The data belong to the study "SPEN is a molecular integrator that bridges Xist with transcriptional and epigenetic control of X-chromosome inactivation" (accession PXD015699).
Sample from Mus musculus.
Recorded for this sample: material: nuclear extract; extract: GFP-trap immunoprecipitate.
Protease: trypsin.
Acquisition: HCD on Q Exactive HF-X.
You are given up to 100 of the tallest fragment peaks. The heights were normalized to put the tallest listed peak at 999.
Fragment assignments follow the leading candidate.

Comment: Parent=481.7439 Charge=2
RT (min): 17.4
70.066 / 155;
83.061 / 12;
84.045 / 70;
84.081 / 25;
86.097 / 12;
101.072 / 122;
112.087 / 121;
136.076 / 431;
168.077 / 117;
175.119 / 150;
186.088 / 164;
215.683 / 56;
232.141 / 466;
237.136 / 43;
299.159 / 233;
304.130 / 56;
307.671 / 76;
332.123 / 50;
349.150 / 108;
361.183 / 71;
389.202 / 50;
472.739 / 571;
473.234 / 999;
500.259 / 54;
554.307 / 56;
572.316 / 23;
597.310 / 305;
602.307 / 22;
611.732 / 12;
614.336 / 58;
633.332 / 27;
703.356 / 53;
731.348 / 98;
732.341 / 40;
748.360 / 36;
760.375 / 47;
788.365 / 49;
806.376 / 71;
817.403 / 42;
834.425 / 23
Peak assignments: 175.119 is y1, 232.141 is y2, 361.183 is y3, 614.336 is y5, 307.671 is y5++, 389.202 is y6++, 834.425 is y7, 186.088 is b2, 349.150 is b3, 602.307 is b5, 731.348 is b6, 788.365 is b7, 500.259 is y4-NH3, 597.310 is y5-NH3, 299.159 is y5-NH3++, 760.375 is y6-NH3, 817.403 is y7-NH3, 168.077 is b2-H2O, 332.123 is b3-NH3, 101.072 is a1, 703.356 is a6, 472.739 is p-H2O++, 473.234 is p-NH3++, 70.066 is imm(P), 84.045 is imm(E-H2O), 112.087 is imm(R-NH3), 136.076 is imm(Y)
Plausible peptides:
- QGYPREGR, 99%
Formula: C40H63N15O13; Calculated mass: 961.4730 Da; Precursor error: +0.3 ppm; Explained intensity: 91%; Cleavages seen: 6 of 7; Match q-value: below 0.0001; Source protein: 5'-3' exoribonuclease 2 (Xrn2, Q9DBR1); Organism: Mus musculus; Precursor neutral mass: 961.473 Da; Order taken from the database: P4-R5